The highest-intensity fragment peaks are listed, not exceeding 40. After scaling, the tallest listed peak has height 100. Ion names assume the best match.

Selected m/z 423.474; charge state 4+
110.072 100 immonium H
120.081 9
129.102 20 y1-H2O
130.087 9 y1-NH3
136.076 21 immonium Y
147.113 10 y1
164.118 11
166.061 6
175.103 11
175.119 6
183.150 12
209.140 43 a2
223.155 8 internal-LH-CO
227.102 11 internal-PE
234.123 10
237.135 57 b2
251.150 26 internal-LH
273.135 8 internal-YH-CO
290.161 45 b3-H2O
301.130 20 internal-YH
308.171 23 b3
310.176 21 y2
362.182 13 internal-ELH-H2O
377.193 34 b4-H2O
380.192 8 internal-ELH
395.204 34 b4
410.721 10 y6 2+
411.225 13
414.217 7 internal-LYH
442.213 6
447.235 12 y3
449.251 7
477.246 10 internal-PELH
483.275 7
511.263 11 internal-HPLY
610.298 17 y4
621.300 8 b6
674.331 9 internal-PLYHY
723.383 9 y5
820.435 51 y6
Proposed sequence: HVASPELHPLYHYK
Confidence: 0.99
PTMs: none | Backbone bonds with an ion: 10 of 13 | Protein match: Beta-1,4-galactosyltransferase 7 (B4GALT7, Q9UBV7) | Protein positions: 184-197 | Taxon: Homo sapiens | Residues the ladder does not order: H1-V2, P5-E6, L7-H8

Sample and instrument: Material from Homo sapiens was analysed. Fragmentation was carried out by HCD.